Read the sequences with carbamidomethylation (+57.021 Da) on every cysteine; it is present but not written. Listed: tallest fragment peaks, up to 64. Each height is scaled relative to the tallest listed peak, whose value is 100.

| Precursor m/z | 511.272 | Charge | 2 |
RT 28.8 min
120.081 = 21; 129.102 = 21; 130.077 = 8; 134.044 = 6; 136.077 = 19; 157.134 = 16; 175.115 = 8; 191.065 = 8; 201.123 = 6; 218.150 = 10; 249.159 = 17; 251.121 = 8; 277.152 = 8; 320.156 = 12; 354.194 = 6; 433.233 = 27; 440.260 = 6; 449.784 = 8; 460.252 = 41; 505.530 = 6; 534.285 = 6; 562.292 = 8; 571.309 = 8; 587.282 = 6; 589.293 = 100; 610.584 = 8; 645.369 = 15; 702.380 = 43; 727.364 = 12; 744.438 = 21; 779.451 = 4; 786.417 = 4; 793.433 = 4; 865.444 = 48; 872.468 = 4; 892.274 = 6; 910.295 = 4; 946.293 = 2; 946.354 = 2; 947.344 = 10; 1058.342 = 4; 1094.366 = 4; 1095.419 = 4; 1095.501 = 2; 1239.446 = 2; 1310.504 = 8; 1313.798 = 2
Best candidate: GVYLEGLDR 0.98
Calculated monoisotopic mass: 1020.5240 Da
Bonds covered: 5 of 8
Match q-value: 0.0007
Species: Actinidia chinensis
Stretches of unproven order: G1-V2, G6-D8
Labelled peaks: 129.102 (a2), 136.077 (immonium Y), 175.115 (y1), 320.156 (b3), 433.233 (y7²⁺), 460.252 (y4), 562.292 (b5), 589.293 (y5), 702.380 (y6), 865.444 (y7)

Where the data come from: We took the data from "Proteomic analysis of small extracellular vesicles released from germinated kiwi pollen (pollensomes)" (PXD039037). The material is from Actinidia chinensis. Extracellular vesicles (pollensomes) were isolated from the medium of kiwi pollen germinated in vitro and profiled by proteomics. The aim was to characterise the vesicle proteome and its markers such as ALIX homolog. Recorded for this sample: material: extracellular vesicles from pollen; treatment: germinated pollen; medium: germination medium (10% sucrose, boric acid, calcium nitrate). Proteins were digested with trypsin. Tandem mass spectra were obtained on TripleTOF 6600.